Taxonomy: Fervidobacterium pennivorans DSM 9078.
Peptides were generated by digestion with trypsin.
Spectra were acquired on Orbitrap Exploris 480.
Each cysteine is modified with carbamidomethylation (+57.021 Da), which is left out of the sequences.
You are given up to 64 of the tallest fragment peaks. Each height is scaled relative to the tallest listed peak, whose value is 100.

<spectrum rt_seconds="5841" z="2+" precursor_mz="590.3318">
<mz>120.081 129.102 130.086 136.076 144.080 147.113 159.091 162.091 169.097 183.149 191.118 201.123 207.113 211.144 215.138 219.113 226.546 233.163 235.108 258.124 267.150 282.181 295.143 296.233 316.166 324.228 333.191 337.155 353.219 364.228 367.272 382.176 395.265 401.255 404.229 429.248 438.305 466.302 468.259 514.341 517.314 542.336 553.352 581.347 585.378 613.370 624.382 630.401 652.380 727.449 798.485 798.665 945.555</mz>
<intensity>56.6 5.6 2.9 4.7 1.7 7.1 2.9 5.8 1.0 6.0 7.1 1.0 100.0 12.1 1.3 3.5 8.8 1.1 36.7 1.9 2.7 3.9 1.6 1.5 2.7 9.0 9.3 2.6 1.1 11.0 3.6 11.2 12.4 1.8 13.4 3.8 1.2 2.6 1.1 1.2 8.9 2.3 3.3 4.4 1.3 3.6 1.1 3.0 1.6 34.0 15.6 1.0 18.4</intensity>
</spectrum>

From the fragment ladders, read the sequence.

Since the precursor at m/z 590.3318 has charge 2+, its neutral mass is 1178.649 Da.

y ions: C-terminus first, starting mass water plus a proton (19.018):
y1 147.113: +128.095 = K
y2 333.191: +186.078 = W
y3 404.229: +71.038 = A
y4 517.314: +113.085 = L/I
y5 630.401: +113.087 = L/I
y6 727.449: +97.048 = P
y7 798.485: +71.036 = A
y8 945.555: +147.070 = F
Gap from the last y ion to MH+: 234.10 = a gap consistent with A + Y, or F + S, or H + P

From a start of one proton (1.007), the b ions read from the N-terminal end:
b2 235.108: +234.101 = a gap consistent with A + Y, or F + S, or H + P
b3 382.176: +147.068 = F

That gives (234.101 Da)FAPLLAWK; these steps do not settle the rest. Mass does not tell L from I, so L stands for either.

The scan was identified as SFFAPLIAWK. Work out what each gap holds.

The gap of 234.101 is SF, calculated 234.100.
Calculated mass 1178.649 Da; observed 1178.649 Da.

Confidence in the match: confident, 99%
Interpreted peaks: {"120.081": "immonium F", "129.102": "y1-H2O", "130.086": "y1-NH3", "147.113": "y1", "159.091": "immonium W", "169.097": "internal AP", "183.149": "internal PL-CO", "191.118": "internal FA-CO", "207.113": "a2", "211.144": "internal PL", "219.113": "internal FA", "235.108": "b2", "258.124": "internal AW", "267.150": "internal FF-CO", "282.181": "internal APL", "295.143": "internal FF", "316.166": "y2-NH3", "324.228": "internal PLI", "333.191": "y2", "364.228": "y6²⁺", "382.176": "b3", "395.265": "internal APLI", "404.229": "y3", "429.248": "internal FAPL", "517.314": "y4", "581.347": "internal PLIAW", "613.370": "y5-NH3", "630.401": "y5", "727.449": "y6", "798.485": "y7", "945.555": "y8"}